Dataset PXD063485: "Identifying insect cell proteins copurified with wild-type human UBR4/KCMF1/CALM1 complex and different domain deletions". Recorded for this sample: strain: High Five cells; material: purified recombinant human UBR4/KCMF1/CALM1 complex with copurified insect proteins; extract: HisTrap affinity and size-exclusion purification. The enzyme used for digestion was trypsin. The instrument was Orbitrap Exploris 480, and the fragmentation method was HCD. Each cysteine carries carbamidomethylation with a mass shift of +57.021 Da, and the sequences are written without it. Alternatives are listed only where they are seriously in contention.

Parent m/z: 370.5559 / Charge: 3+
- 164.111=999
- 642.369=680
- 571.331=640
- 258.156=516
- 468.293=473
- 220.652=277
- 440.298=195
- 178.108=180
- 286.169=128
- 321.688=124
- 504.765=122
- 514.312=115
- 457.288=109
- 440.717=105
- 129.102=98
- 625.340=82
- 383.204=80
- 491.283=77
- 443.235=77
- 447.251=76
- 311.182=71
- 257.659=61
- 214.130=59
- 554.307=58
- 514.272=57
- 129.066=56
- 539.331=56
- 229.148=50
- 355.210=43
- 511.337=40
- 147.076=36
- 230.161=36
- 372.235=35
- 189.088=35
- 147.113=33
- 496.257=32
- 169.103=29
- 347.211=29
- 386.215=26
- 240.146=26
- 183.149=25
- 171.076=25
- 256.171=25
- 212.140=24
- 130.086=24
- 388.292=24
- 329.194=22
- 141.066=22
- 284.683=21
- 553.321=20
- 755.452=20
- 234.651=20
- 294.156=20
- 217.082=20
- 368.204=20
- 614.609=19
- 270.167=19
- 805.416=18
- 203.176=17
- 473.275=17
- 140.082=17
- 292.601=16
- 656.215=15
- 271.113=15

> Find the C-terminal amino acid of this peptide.
K, that is, lysine.

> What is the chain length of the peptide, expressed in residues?
11 residues.

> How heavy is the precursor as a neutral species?
The expression (m/z − 1.00728) × 3 evaluates to 1108.646 Da.

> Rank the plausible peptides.
RTPIAGGPRGK
Match probability: 0.99

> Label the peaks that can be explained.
{"internal AG": 129.07, "y(1)-H2O": 129.10, "y(1)-NH3": 130.09, "y(1)": 147.11, "b(3)-H2O²⁺": 169.10, "b(3)²⁺": 178.11, "internal RG": 214.13, "y(4)²⁺": 229.15, "a(2)": 230.16, "b(4)²⁺": 234.65, "b(2)-H2O": 240.15, "y(5)²⁺": 257.66, "b(2)": 258.16, "b(5)²⁺": 270.17, "y(6)²⁺": 286.17, "internal GPR": 311.18, "y(7)²⁺": 321.69, "b(3)": 355.21, "internal GGPR": 368.20, "a(4)": 440.30, "y(4)": 457.29, "b(4)": 468.29, "b(10)-H2O²⁺": 473.28, "a(5)": 511.34, "y(5)": 514.31, "b(5)": 539.33, "y(6)-NH3": 554.31, "y(6)": 571.33, "y(7)-NH3": 625.34, "y(7)": 642.37, "y(8)": 755.45}

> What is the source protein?
Large ribosomal subunit protein eL33 (LOC113493012, A0A7E5VE68), residues 102 to 112.

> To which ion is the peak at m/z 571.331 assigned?
That's y(6) at m/z 571.331, in other words the last 6 residues (GGPRGK), charge 1+.

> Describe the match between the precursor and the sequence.
Calculated m/z: 370.5561; error: -0.6 ppm.